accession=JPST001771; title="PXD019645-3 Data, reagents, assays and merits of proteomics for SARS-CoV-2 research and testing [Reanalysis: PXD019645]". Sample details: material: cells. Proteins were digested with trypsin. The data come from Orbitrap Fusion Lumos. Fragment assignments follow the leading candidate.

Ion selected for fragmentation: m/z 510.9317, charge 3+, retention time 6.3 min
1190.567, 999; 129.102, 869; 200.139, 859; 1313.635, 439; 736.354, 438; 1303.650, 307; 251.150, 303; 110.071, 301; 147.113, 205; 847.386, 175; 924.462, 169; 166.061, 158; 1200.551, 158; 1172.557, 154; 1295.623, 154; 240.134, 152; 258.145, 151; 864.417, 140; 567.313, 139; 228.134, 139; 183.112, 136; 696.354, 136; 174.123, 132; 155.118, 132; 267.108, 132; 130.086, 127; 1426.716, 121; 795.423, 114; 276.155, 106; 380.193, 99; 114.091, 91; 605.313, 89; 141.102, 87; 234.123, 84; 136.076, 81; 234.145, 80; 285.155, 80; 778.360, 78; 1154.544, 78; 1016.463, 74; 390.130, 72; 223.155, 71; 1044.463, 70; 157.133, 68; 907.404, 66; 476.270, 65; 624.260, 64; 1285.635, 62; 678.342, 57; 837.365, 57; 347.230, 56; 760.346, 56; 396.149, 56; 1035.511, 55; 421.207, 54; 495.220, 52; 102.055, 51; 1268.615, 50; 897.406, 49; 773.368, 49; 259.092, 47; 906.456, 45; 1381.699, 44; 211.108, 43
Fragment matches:
1190.567 y9
129.102 y1-H2O
200.139 a2
736.354 b6
1303.650 y10
251.150 IH internal
110.071 imm. H
147.113 y1
924.462 y7
1172.557 y9-H2O
258.145 y2-H2O
567.313 y4
228.134 b2
696.354 y5
267.108 HE internal
130.086 y1-NH3
795.423 y6
276.155 y2
380.193 IHE internal
136.076 imm. Y
223.155 IH-CO internal
1285.635 y10-H2O
678.342 y5-H2O
396.149 HEE internal
421.207 y3-H2O
495.220 HEEV internal
102.055 imm. E
259.092 EE internal
906.456 y7-H2O
211.108 b2-NH3
Candidate peptides:
#1 NIIHEEVEKYEK, probability 0.99
Calculated mass: 1529.7726 Da; Error: +0.5 ppm; Backbone bonds with an ion: 8 of 11; Neutral mass: 1529.773 Da